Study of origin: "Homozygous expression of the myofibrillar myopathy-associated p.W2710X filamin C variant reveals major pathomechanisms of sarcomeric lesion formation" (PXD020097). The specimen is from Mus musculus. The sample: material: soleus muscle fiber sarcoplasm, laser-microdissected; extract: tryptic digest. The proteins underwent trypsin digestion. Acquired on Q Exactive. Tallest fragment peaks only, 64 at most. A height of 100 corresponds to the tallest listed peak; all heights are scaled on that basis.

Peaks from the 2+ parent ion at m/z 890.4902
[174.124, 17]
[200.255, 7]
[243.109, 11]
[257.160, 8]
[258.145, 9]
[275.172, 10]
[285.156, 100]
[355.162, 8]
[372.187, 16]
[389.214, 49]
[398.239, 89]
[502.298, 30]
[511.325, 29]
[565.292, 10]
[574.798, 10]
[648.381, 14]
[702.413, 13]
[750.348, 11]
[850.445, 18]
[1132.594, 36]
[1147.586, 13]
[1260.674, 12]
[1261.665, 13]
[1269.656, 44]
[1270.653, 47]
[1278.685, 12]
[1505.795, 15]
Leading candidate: (cam)-VQLLHSQNTSLINQK
Chance of being right: 0.75
Precursor neutral mass: 1778.966 Da
Labelled peaks:
[174.124, 17] (none)
[200.255, 7] (none)
[243.109, 11] (internal QN)
[257.160, 8] (a2)
[258.145, 9] (y2-NH3)
[275.172, 10] (y2)
[285.156, 100] (b2)
[355.162, 8] (none)
[372.187, 16] (y3-NH3)
[389.214, 49] (y3)
[398.239, 89] (b3)
[502.298, 30] (y4)
[511.325, 29] (b4)
[565.292, 10] (none)
[574.798, 10] (none)
[648.381, 14] (b5)
[702.413, 13] (y6)
[750.348, 11] (none)
[850.445, 18] (none)
[1132.594, 36] (y10)
[1147.586, 13] (b10-H2O)
[1260.674, 12] (b11-H2O)
[1261.665, 13] (none)
[1269.656, 44] (y11)
[1270.653, 47] (y11 iso1)
[1278.685, 12] (b11)
[1505.795, 15] (b13)